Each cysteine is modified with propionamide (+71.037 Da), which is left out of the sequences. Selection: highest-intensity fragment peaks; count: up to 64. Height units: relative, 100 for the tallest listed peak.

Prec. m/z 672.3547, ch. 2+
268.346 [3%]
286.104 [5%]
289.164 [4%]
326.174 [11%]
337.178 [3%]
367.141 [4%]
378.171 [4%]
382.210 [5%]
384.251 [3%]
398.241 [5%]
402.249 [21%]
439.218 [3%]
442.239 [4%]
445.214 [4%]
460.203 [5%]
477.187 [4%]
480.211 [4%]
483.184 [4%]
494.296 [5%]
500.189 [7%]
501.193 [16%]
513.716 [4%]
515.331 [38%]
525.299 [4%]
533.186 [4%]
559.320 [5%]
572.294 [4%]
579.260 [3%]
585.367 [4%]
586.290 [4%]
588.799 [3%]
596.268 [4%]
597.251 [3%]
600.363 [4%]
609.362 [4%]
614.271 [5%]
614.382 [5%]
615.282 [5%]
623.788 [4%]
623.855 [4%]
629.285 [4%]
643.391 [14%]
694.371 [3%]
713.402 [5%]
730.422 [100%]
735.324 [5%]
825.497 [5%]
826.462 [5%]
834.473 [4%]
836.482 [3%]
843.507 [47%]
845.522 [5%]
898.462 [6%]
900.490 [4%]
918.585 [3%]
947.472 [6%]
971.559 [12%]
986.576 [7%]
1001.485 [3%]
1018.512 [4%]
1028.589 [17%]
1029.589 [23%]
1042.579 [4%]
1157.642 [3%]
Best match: DAEGQISQLLNR (firm)
Modified residues: none | Elemental formula: C55H94N18O21 | Calculated mass: 1342.6841 Da | Mass error: +8.0 ppm | Bond coverage: 9 of 11 | Protein: Protein FAM81A (FAM81A, Q8TBF8) | Location: 177-188 | Protein's organism: Homo sapiens | Precursor neutral mass: 1342.695 Da | Stretches of unproven order: D1-A2, N11-R12
Identified fragments: 289.164 is y_2, 402.249 is y_3, 483.184 is b_5-H2O, 501.193 is b_5, 515.331 is y_4, 596.268 is b_6-H2O, 597.251 is b_6-NH3, 614.271 is b_6, 643.391 is y_5, 713.402 is y_6-NH3, 730.422 is y_6, 825.497 is y_7-H2O, 826.462 is y_7-NH3, 843.507 is y_7, 971.559 is y_8, 1028.589 is y_9, 1157.642 is y_10

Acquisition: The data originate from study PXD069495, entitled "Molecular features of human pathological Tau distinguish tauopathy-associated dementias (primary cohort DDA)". Sample origin: Homo sapiens. Experimental condition: material: cerebral cortex; clinical group: Alzheimer disease; extract: sarkosyl-insoluble fraction. Digested with trypsin. Instrument = timsTOF Pro.